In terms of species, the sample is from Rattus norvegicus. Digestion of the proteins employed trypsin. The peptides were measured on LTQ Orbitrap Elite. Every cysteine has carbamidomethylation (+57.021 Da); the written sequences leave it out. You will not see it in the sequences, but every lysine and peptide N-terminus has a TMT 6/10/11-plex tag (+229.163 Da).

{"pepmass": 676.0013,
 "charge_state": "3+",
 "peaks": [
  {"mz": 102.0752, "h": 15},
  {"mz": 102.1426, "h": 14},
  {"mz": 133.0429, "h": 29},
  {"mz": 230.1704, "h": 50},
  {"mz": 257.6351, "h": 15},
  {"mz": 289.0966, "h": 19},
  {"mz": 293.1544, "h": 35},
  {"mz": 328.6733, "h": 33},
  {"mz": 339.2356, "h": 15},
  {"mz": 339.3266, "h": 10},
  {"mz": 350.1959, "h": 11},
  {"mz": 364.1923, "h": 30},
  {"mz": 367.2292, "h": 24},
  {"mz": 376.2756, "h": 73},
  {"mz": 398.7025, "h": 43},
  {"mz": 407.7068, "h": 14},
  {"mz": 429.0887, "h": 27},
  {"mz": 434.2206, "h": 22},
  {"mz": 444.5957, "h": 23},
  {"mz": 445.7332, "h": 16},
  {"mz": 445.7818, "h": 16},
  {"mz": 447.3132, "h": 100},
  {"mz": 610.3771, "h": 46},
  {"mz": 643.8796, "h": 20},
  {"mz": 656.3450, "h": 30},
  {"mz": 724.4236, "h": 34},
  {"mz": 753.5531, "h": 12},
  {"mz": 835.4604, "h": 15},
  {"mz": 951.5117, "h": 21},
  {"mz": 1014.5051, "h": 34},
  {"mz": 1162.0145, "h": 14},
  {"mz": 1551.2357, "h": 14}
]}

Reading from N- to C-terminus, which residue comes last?
K = lysine.

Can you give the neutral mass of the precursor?
With 1.00728 as the proton mass, (m/z − 1.00728) × 3 = 2024.982 Da.

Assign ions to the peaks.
[(133.0429, "C(cam) immonium"), (230.1704, "whole tag"), (257.6351, "b2(2+)"), (289.0966, "int CQ"), (293.1544, "b3(2+)"), (328.6733, "b4(2+)"), (339.2356, "a1"), (364.1923, "b5(2+)"), (367.2292, "b1"), (376.2756, "y1"), (398.7025, "b6-H2O(2+)"), (407.7068, "b6(2+)"), (434.2206, "b7-H2O(2+)"), (447.3132, "y2"), (610.3771, "y3"), (656.3450, "b4"), (724.4236, "y4")]

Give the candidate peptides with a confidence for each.
HM[Oxidation]AAASAECQNYAK
Match probability: 0.99

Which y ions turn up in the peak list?
y1, y2, y3 and y4.

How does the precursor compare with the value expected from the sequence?
Against the calculated m/z of 676.0011, the error is +0.3 ppm.

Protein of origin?
Ribosome-binding protein 1 (Rrbp1, F1M853), residues 1255 to 1268.